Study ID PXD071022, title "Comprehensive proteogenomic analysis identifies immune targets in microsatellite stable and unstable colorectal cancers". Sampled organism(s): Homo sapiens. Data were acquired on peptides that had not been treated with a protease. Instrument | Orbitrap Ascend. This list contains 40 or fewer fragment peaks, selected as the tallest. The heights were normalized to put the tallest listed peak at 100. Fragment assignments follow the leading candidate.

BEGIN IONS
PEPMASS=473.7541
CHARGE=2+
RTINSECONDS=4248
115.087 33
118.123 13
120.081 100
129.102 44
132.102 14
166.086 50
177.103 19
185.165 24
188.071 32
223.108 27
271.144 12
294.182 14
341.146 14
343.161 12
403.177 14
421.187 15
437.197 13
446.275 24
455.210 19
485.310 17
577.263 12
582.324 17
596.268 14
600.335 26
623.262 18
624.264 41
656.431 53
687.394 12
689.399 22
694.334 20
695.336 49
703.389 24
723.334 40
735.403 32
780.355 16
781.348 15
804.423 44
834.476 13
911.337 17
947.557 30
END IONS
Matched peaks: 446.275 y3+, 689.399 y6+, 804.423 y7+, 115.087 a2+
Best match: AADGSVKLW, 0.90
PTMs: none
Formula: C43H67N11O13
Theoretical neutral mass: 945.4920 Da
Taxon: Homo sapiens